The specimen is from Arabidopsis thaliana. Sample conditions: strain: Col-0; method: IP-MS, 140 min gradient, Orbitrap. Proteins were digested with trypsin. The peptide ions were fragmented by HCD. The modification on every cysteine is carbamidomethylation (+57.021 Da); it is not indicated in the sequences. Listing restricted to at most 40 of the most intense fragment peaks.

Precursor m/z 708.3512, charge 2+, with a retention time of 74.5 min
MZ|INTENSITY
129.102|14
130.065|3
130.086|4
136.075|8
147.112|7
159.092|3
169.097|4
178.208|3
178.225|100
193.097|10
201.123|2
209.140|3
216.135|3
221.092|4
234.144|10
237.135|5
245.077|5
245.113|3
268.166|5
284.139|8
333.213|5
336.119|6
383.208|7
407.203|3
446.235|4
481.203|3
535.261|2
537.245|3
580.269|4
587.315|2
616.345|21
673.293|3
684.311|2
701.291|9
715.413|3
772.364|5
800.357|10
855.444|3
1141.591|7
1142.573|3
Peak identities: y1+ = 147.112, y2+ = 234.144, y3+ = 333.213, y5+ = 616.345, y6+ = 715.413, b2+ = 221.092, b3+ = 336.119, b6+ = 701.291, b7+ = 800.357, y1-H2O+ = 129.102, y1-NH3+ = 130.086, y2-H2O+ = 216.135, a2+ = 193.097, a6+ = 673.293, a7+ = 772.364, int(VPW) = 383.208, int(DEVH) = 481.203, imm(Y) = 136.075, imm(W) = 159.092
Best candidate: GYDEVHVPWVSK (99%)
Molecular formula: C66H94N16O19
Error: -0.2 ppm
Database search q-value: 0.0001
Measured neutral mass: 1414.688 Da
Order not fixed by the main ion series: G1-Y2, E4-H6, P8-W9